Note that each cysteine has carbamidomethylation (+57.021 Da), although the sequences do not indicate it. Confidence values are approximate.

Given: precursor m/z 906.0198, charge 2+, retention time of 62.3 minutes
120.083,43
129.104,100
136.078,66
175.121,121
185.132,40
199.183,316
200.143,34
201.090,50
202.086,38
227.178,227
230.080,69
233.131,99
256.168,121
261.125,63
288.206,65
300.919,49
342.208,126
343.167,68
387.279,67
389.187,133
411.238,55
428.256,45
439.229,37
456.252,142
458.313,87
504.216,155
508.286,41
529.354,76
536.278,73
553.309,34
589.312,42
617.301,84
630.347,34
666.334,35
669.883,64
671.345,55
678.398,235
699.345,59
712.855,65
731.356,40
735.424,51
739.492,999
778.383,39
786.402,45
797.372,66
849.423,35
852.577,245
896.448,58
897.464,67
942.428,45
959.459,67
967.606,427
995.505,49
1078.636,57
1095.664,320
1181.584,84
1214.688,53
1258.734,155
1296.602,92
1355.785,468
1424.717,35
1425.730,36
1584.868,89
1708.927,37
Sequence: IIDNPYQDIPLAAVLR
Confidence: confident, 99%
PTMs: none | Chemical formula: C83H135N21O24 | Calculated mass: 1809.9989 Da | Mass error: +14.4 ppm | Share of listed intensity explained: 81% | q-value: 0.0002 | Protein: ATP-dependent helicase/nuclease subunit A (addA, A0AAW9JRN0) | Location: 645-660 | Taxon: Carnobacterium maltaromaticum
Fragment annotation: 136.078 = imm Y | 175.121 = y1 | 185.132 = internal LA | 199.183 = a2 | 202.086 = internal DN-28 | 227.178 = b2 | 230.080 = internal DN | 233.131 = internal PY-28 | 256.168 = internal LAA | 261.125 = internal PY | 288.206 = y2 | 342.208 = b3 | 343.167 = internal IDN | 387.279 = y3 | 389.187 = internal PYQ | 428.256 = a4 | 439.229 = b4-17 | 456.252 = b4 | 458.313 = y4 | 504.216 = internal PYQD | 529.354 = y5 | 536.278 = b5-17 | 553.309 = b5 | 617.301 = internal PYQDI | 669.883 = y12-17^2+ | 678.398 = y12^2+ | 699.345 = b6-17 | 735.424 = y13^2+ | 739.492 = y7 | 852.577 = y8 | 942.428 = b8-17 | 959.459 = b8 | 967.606 = y9 | 1078.636 = y10-17 | 1095.664 = y10 | 1258.734 = y11 | 1355.785 = y12 | 1584.868 = y14

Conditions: Experimental condition: material: bacterial cells; medium: meat simulation medium; time: exponential growth phase. Proteins were cut into peptides with trypsin. MS/MS on Q Exactive HF-X, fragmentation by HCD.